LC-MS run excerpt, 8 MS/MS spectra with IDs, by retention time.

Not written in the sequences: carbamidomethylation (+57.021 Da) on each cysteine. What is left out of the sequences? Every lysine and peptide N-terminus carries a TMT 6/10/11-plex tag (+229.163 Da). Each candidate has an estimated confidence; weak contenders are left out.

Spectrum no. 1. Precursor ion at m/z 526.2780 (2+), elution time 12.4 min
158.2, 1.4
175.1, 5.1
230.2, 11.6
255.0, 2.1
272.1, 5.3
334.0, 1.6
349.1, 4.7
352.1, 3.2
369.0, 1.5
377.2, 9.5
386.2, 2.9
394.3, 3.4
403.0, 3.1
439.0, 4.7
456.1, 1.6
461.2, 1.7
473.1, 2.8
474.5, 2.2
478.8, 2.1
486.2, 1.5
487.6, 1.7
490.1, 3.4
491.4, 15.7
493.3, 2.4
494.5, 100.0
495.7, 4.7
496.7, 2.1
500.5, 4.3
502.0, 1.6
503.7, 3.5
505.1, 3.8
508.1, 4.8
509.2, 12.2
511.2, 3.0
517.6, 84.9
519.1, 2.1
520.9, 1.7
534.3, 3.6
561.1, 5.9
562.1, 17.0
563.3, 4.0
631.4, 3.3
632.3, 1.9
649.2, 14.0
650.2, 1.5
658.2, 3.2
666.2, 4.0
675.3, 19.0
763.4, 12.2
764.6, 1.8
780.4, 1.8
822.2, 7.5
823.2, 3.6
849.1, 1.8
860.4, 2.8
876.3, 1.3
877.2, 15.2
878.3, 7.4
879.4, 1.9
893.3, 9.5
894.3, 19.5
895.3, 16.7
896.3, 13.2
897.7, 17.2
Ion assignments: 175.1 -> y1 +R, 403.0 -> y3 +NN, 490.1 -> y4 +S, 561.1 -> y5 +A, 675.3 -> y6 +N, 377.2 -> b1 +F, 491.4 -> b2 +N, 562.1 -> b3 +A, 649.2 -> b4 +S, 763.4 -> b5 +N, 877.2 -> b6 +N, 386.2 -> y3-NH3, 658.2 -> y6-NH3, 631.4 -> b4-H2O, 860.4 -> b6-NH3, 349.1 -> a1, 534.3 -> a3, 517.6 -> precursor-H2O 2+, 650.2 -> b4 M+1, 878.3 -> b6 M+1
Proposed peptide: FNASNNR - 0.99
Modifications: only the fixed ones | Precursor mass error: +0.5 ppm | Matched intensity: 44% | Cleavages seen: 6 of 6 | Observed mass: 1050.541 Da

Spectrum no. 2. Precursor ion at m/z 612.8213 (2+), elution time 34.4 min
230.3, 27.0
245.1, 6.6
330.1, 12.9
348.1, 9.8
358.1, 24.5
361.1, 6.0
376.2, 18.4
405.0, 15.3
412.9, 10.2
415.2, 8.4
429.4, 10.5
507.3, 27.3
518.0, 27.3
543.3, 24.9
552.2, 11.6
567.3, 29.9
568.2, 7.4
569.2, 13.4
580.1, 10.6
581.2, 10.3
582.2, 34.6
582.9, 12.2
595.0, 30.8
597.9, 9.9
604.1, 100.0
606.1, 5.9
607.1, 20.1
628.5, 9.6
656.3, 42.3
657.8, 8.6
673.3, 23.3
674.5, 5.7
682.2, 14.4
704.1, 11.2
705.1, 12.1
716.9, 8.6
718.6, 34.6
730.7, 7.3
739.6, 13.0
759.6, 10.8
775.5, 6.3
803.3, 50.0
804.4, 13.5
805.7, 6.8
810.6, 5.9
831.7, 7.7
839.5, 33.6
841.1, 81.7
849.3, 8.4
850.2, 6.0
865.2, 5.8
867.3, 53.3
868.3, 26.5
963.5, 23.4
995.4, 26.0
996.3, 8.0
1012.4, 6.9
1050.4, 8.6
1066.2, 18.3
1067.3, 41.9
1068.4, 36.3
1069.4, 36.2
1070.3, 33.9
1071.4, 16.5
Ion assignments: 569.2 -> y4, 682.2 -> y5 +I, 867.3 -> y7 +GQ, 358.1 -> b1 +Q, 415.2 -> b2 +G, 543.3 -> b3 +Q, 656.3 -> b4 +I, 803.3 -> b5 +F, 963.5 -> b6 +C, 1050.4 -> b7 +S, 245.1 -> y2-NH3, 849.3 -> y7-H2O, 330.1 -> a1, 775.5 -> a5, 604.1 -> precursor-H2O 2+, 804.4 -> b5 M+1, 868.3 -> y7 M+1
Proposed peptide: QGQIFCSR - 0.99
Modifications: only the fixed ones | Precursor mass error: -0.3 ppm | Matched intensity: 34% | Cleavages seen: 7 of 7 | Observed mass: 1223.628 Da

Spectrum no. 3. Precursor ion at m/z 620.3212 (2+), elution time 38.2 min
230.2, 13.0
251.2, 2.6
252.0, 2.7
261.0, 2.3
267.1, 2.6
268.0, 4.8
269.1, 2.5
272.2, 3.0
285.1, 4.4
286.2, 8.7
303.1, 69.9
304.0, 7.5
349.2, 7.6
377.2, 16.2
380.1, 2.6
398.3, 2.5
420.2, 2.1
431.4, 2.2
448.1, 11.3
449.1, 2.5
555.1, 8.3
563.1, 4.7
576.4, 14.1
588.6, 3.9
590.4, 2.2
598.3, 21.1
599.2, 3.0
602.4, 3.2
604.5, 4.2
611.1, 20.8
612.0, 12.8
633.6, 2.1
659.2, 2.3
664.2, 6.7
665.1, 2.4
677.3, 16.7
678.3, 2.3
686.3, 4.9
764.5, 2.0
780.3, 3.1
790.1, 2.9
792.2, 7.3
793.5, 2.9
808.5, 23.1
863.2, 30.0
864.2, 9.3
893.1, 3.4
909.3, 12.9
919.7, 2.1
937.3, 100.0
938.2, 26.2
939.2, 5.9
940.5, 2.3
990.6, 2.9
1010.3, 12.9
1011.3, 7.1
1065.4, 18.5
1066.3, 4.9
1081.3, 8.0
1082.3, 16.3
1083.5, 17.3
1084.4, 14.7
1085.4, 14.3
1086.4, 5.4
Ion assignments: 303.1 -> y2 +QR, 563.1 -> y4 +ME, 664.2 -> y5 +T, 792.2 -> y6 +Q, 863.2 -> y7 +A, 377.2 -> b1 +F, 448.1 -> b2 +A, 576.4 -> b3 +Q, 677.3 -> b4 +T, 808.5 -> b5 +M, 937.3 -> b6 +E, 1065.4 -> b7 +Q, 285.1 -> y2-H2O, 286.2 -> y2-NH3, 659.2 -> b4-H2O, 349.2 -> a1, 420.2 -> a2, 611.1 -> precursor-H2O 2+, 449.1 -> b2 M+1, 665.1 -> y5 M+1, 678.3 -> b4 M+1, 864.2 -> y7 M+1, 938.2 -> b6 M+1, 1066.3 -> b7 M+1
Proposed peptide: FAQTMEQR - 0.99
Modifications: only the fixed ones | Precursor mass error: -0.2 ppm | Matched intensity: 62% | Cleavages seen: 7 of 7 | Observed mass: 1238.628 Da

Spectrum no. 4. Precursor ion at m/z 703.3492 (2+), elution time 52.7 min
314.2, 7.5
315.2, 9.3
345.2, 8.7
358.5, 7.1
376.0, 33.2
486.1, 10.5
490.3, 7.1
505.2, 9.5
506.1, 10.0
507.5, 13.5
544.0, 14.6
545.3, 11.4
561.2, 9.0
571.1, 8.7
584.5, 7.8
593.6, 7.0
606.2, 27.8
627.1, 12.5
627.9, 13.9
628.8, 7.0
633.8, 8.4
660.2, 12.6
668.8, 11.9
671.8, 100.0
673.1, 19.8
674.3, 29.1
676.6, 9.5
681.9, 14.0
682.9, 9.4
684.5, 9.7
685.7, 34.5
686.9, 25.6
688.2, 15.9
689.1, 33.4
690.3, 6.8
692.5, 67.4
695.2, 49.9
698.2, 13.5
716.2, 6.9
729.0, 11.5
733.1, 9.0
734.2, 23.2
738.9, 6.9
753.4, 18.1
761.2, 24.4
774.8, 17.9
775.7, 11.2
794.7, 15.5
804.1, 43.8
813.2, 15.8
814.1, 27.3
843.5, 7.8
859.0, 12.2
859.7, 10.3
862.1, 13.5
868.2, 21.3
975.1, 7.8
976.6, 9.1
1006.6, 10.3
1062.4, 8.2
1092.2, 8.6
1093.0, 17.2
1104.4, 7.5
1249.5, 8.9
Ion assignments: 544.0 -> y4, 345.2 -> b1 +D, 733.1 -> b4 +SWD, 862.1 -> b5 +E, 975.1 -> b6 +I, 695.2 -> precursor-NH3 2+
Proposed peptide: DSWDEIQQR - 0.90
Modifications: only the fixed ones | Precursor mass error: +0.1 ppm | Matched intensity: 10% | Cleavages seen: 4 of 8 | Observed mass: 1404.684 Da

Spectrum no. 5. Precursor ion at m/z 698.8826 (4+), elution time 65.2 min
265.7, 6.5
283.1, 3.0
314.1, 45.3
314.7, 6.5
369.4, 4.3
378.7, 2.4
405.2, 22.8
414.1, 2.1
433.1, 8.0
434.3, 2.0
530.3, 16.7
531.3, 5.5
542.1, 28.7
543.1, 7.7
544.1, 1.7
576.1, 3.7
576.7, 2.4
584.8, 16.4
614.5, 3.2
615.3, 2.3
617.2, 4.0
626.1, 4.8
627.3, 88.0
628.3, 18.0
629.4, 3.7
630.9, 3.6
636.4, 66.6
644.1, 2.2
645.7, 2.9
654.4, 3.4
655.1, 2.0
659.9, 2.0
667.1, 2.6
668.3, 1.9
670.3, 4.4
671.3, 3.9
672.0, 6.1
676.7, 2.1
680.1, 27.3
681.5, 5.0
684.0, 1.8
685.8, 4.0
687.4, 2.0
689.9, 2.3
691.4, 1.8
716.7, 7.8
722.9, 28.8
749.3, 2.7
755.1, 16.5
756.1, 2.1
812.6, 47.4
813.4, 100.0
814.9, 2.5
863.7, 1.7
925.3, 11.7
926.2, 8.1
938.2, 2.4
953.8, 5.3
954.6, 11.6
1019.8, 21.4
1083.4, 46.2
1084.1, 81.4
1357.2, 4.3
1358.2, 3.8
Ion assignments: 433.1 -> y2 +GK, 530.3 -> y3 +P, 265.7 -> y3 2+, 627.3 -> y4 +P, 314.1 -> y4 2+, 755.1 -> y5 +Q, 584.8 -> y9 2+, 405.2 -> b5 2+, 672.0 -> b11 2+, 813.4 -> b14 2+ +PGQ, 1019.8 -> b18 2+, 1083.4 -> b19 2+ +Q, 925.3 -> b16 2+ or y7-H2O, 434.3 -> y2 M+1, 531.3 -> y3 M+1, 628.3 -> y4 M+1, 756.1 -> y5 M+1
Proposed peptide: TPPQRPPPQGGPGQPQGMQPPGK - 0.99
Modifications: only the fixed ones | Precursor mass error: +2.0 ppm | Matched intensity: 50% | Cleavages seen: 7 of 22 | Observed mass: 2791.501 Da

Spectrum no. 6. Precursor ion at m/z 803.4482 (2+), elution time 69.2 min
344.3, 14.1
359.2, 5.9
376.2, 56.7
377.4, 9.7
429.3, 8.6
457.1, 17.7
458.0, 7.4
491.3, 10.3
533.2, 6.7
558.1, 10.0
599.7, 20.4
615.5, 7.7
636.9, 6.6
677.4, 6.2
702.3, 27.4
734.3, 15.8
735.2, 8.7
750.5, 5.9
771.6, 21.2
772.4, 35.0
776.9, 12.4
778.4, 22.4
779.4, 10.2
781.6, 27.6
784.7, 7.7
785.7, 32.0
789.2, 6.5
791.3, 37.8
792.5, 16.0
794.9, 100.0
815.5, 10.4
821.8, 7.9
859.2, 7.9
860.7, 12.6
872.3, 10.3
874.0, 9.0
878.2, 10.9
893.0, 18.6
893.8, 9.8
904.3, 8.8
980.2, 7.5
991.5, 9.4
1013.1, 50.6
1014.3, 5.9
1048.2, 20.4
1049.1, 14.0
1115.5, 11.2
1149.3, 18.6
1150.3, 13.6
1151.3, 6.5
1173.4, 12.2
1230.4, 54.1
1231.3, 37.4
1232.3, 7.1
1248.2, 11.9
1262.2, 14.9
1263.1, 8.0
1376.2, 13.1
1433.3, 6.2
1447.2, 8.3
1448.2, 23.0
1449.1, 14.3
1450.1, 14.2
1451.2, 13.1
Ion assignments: 376.2 -> y1 +K, 491.3 -> y2 +D, 677.4 -> y4 +GE, 734.3 -> y5 +G, 791.3 -> y6 +G, 904.3 -> y7 +L, 991.5 -> y8 +S, 1048.2 -> y9 +G, 1149.3 -> y10 +T, 344.3 -> b1 +N, 457.1 -> b2 +L, 558.1 -> b3 +T, 615.5 -> b4 +G, 702.3 -> b5 +S, 815.5 -> b6 +L, 872.3 -> b7 +G, 1115.5 -> b10 +GGE, 1230.4 -> b11 +D, 359.2 -> y1-NH3, 429.3 -> a2, 377.4 -> y1 M+1, 458.0 -> b2 M+1, 735.2 -> y5 M+1, 792.5 -> y6 M+1, 1049.1 -> y9 M+1, 1150.3 -> y10 M+1, 1231.3 -> b11 M+1
Proposed peptide: NLTGSLGGGEDK - 0.99
Modifications: only the fixed ones | Precursor mass error: +2.7 ppm | Matched intensity: 44% | Cleavages seen: 10 of 11 | Observed mass: 1604.882 Da

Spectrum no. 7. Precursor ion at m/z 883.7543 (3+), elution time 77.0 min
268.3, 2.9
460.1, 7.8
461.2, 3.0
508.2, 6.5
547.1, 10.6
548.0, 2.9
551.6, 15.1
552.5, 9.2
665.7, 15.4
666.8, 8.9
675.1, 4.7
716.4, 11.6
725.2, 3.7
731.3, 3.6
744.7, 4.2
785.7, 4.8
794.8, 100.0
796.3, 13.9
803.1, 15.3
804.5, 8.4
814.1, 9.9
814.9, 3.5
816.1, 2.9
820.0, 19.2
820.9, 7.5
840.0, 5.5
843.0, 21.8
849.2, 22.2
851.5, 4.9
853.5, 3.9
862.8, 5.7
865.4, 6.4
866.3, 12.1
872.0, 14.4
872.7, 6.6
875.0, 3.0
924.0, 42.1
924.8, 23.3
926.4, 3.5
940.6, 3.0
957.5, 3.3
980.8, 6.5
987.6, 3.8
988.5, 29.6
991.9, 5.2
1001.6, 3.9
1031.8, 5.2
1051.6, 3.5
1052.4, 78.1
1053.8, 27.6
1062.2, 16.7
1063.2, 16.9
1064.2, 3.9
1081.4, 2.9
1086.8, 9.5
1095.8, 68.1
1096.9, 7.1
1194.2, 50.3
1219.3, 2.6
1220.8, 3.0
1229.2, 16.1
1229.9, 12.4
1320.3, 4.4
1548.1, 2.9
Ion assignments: 460.1 -> y5, 547.1 -> y6 +S, 675.1 -> y7 +Q, 803.1 -> y8 +Q, 1062.2 -> y10 +CV, 508.2 -> b7 2+, 551.6 -> b8 2+ +S, 665.7 -> b10 2+ +PM, 716.4 -> b11 2+ +T, 744.7 -> b12 2+ +G, 794.8 -> b13 2+ +V, 924.0 -> b15 2+ +CV, 1052.4 -> b17 2+ +QQ, 1095.8 -> b18 2+ +S, 1229.2 -> b21 2+ +PVA, 1086.8 -> b18-NH3 2+ or b18-H2O 2+, 461.2 -> y5 M+1, 548.0 -> y6 M+1
Proposed peptide: QGADREESPMTGVCVQQSPVASS - 0.99
Modifications: only the fixed ones | Precursor mass error: +1.4 ppm | Matched intensity: 50% | Cleavages seen: 11 of 22 | Observed mass: 2648.241 Da

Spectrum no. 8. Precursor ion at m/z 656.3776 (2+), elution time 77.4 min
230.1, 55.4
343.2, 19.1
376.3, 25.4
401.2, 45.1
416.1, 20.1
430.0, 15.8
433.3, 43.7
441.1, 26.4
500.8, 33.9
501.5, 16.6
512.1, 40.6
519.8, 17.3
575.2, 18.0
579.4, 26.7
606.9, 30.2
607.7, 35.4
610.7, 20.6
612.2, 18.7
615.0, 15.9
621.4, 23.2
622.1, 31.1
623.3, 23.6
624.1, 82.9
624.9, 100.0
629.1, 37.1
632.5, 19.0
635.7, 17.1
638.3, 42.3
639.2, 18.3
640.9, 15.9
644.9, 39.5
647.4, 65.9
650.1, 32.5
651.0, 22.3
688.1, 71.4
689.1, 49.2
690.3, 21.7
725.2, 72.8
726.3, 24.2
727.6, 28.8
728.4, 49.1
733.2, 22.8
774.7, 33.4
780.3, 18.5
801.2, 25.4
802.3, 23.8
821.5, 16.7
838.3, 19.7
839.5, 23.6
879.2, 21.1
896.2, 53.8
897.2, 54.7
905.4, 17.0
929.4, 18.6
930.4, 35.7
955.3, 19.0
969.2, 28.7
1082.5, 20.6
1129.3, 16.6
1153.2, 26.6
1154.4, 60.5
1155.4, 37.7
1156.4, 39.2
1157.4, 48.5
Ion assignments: 376.3 -> y1 +K, 433.3 -> y2 +G, 733.2 -> y5 +NSV, 896.2 -> y6 +Y, 416.1 -> b1 +W, 579.4 -> b2 +Y, 780.3 -> b4 +NS, 647.4 -> precursor-H2O 2+
Proposed peptide: WYNSVGK - 0.90
Modifications: only the fixed ones | Precursor mass error: +1.4 ppm | Matched intensity: 13% | Cleavages seen: 5 of 6 | Observed mass: 1310.741 Da

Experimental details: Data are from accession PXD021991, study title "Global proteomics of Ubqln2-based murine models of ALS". Organisms in this study: Homo sapiens and Mus musculus. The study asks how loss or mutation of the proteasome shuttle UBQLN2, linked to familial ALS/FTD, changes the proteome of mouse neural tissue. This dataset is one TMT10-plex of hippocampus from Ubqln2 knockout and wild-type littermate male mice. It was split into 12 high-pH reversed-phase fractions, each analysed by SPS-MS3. The sample: material: hippocampus; tmt channels: Ubqln2 knockout and wild type littermates mixed; method: TMT10-plex SPS-MS3, Orbitrap Fusion; fraction: 6. The peptides come from proteins digested with trypsin. Fragmentation by CID. Fragment tolerance: 0.5 m/z.